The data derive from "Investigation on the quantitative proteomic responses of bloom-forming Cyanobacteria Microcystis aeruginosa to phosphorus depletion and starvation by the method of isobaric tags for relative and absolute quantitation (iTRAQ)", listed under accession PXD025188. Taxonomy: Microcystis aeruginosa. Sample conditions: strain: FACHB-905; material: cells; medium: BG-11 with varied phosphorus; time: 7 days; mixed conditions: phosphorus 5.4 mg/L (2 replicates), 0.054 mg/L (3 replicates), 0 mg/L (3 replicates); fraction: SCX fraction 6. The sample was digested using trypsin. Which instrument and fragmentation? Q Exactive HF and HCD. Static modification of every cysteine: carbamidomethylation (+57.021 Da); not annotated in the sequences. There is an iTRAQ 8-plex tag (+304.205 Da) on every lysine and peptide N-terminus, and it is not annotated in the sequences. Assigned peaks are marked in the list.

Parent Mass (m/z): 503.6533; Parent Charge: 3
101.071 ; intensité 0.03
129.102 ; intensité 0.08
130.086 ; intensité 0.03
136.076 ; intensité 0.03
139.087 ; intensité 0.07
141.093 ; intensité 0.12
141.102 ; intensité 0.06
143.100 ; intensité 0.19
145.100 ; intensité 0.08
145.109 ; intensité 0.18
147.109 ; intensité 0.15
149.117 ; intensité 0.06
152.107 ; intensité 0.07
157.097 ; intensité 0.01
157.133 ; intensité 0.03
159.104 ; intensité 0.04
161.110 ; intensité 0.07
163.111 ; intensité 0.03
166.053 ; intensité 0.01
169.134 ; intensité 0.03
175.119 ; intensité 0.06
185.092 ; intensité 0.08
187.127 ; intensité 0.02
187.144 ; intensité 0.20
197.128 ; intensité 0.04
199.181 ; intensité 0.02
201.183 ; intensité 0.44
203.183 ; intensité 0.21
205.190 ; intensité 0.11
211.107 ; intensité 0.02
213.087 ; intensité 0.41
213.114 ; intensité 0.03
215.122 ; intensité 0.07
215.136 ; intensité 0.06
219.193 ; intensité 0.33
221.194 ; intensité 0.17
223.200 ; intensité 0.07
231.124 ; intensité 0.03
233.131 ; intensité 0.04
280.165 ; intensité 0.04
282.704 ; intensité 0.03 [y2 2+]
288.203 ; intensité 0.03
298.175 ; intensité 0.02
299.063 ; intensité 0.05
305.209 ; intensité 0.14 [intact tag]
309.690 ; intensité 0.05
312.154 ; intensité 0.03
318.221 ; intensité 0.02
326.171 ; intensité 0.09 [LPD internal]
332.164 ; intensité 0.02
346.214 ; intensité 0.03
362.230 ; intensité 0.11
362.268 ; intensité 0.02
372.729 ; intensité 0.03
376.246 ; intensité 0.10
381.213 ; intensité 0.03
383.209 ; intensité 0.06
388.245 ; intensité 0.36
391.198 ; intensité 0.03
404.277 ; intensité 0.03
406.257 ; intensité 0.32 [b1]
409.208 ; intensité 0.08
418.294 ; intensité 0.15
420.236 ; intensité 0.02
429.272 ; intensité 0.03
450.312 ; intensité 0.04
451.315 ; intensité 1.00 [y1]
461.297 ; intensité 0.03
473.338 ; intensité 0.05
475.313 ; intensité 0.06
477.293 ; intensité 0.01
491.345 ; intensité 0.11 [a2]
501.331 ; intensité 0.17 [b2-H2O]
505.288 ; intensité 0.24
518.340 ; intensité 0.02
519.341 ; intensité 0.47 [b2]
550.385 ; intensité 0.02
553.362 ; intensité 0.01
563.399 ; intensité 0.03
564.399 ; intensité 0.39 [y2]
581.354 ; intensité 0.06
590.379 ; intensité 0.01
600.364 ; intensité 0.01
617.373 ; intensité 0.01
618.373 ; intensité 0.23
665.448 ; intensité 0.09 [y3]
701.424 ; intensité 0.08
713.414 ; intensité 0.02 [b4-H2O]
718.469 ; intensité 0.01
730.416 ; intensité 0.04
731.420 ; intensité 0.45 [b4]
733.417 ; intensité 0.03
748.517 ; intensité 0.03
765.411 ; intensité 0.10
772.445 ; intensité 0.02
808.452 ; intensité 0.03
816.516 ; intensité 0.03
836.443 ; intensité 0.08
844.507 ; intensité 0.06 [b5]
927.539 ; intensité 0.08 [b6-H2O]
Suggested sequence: TLPDLTLK, almost certain
Modifications: only the fixed ones
Calculated mass: 1507.9435 Da
Precursor mass error: -3.6 ppm
Share of listed intensity explained: 35%
Precursor neutral mass: 1507.938 Da
Order taken from the database: P3-D4